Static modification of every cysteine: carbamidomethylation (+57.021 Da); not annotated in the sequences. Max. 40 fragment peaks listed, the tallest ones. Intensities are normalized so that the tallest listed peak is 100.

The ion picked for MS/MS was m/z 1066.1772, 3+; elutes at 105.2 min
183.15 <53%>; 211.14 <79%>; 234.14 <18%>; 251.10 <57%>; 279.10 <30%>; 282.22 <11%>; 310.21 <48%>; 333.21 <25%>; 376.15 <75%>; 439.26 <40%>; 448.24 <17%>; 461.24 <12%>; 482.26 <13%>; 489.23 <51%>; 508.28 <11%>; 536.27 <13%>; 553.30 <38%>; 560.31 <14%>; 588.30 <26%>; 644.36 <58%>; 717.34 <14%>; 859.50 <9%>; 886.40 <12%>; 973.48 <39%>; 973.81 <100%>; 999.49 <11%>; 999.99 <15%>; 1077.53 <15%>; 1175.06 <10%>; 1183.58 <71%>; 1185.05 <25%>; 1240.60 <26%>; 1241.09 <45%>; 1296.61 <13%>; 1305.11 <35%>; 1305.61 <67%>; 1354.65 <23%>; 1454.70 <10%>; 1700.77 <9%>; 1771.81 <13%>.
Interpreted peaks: PL-CO internal (183.15); PL internal (211.14); y2 (234.14); a2 (251.10); b2 (279.10); PLV internal (310.21); y3 (333.21); b3 (376.15); PLVE internal (439.26); y4 (448.24); a4 (461.24); PDGVL internal (482.26); b4 (489.23); PLVEN internal (553.30); a5 (560.31); b5 (588.30); y6 (644.36); b6 (717.34); y8 (859.50); y16++ (886.40); y27+++ (973.48); y27+++ iso1 (973.81); y18++ (999.49); y18++ iso1 (999.99); y20++ (1077.53); y22-NH3++ (1175.06); y22++ (1183.58); y23++ (1240.60); y23++ iso1 (1241.09); y24-NH3++ (1296.61); y24++ (1305.11); y24++ iso1 (1305.61); y25++ (1354.65); y13 (1454.70); y15 (1700.77); y16 (1771.81)
Top hit: DYPLVENPDGVLIADMSSNFCSKPVDVSK
Chance of being right: 99%
Modifications: only the fixed ones | Chemical formula: C139H218N34O48S2 | Monoisotopic mass: 3195.5104 Da | Precursor error: -0.2 ppm | Intensity explained: 95% | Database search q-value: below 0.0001 | Protein's organism: Arabidopsis thaliana | Observed mass: 3195.510 Da | Residues whose order the peaks leave open: D1-Y2, P8-D9, G10-V11, D15-M16, S17-C21, S22-K23, P24-V25, S28-K29

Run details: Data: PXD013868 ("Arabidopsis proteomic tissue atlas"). The sample originates from Arabidopsis thaliana. Conditions of this sample: strain: Columbia-0; genotype: wild type. For digestion, trypsin was used. MS/MS on Q Exactive HF, fragmentation by HCD.